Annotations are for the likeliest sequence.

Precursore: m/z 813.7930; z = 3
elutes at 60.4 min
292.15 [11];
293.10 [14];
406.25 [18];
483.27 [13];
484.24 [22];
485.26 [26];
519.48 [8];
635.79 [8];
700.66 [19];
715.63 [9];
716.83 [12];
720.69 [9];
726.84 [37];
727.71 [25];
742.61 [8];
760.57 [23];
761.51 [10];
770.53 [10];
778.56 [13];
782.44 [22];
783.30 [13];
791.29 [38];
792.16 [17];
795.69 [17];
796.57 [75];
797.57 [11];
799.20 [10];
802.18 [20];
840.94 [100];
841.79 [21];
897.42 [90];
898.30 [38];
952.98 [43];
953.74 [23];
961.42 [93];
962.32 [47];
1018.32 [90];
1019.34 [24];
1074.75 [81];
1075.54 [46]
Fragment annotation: 840.94 [y15(2+)], 961.42 [y17(2+)], 897.42 [y16(2+)], 1018.32 [y18(2+)], 1074.75 [y19(2+)], 791.29 [y14(2+)], 726.84 [y13(2+)], 782.44 [y14-H2O(2+)], 716.83 [y19(3+)], 292.15 [b2]
Interpretation: YQLLQLVEPFGVISN[Deamidated]HLILNK [0.40]; else YQLLQLVEPFGVISNHLILN[Deamidated]K [0.35]; else none of these [0.25]
Same sequence; the site is what is uncertain.
Measured neutral mass: 2438.357 Da

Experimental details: Organism: Homo sapiens. Conditions of this sample: strain: HEK293T; material: cells; treatment: bait: MALAT1-targeting guide RNA; method: CARPID proximity labelling, LC-MS/MS. Protein cleavage by trypsin. Low-resolution MS/MS; allow 0.5 m/z on fragment masses.